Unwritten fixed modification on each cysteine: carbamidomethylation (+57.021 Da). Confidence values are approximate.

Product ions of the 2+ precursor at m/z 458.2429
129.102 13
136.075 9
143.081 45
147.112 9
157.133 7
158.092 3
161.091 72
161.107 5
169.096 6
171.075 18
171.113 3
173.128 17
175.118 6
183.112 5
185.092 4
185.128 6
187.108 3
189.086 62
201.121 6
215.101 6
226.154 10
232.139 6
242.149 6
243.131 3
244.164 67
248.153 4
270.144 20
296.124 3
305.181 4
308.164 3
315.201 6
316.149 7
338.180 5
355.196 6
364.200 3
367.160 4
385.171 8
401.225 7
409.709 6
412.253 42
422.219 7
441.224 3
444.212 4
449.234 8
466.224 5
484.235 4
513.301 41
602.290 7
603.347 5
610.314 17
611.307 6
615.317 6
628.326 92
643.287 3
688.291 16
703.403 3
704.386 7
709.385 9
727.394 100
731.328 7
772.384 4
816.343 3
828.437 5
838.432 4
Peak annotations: y1 (147.112), y2 (244.164), y3 (315.201), y4 (412.253), y5 (513.301), y6 (628.326), y7 (727.394), y7^2+ (364.200), y8 (828.437), b2 (189.086), y1-18 (129.102), y2-18 (226.154), y6-18 (610.314), y7-18 (709.385), y7-18^2+ (355.196), b2-18 (171.075), b3-18 (270.144), b4-18 (385.171), a2 (161.091), precursor-18^2+ (449.234), int(PA) (169.096), int(TV-28) (173.128), int(TV-18) (183.112), int(VD-28) (187.108), int(TV) (201.121), int(VD) (215.101), int(TVD) (316.149)
Top candidate: STVDTPAPK [very strong, 99%]
Modifications: none
Chemical formula: C39H66N10O15
Calculated monoisotopic mass: 914.4709 Da
Precursor mass error: +0.4 ppm
Bonds covered: 8 of 8
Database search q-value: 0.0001
Protein match: Ribosomal L1 domain-containing protein (CELE_F53F4.11, Q20720)
Residues: 67-75
Observed mass: 914.471 Da
Order not fixed by the main ion series: none

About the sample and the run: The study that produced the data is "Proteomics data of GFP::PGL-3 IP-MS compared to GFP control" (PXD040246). Organism: Caenorhabditis elegans. Protease for the digest: trypsin. The measurements used Orbitrap Exploris 480 as the mass spectrometer and HCD for fragmentation.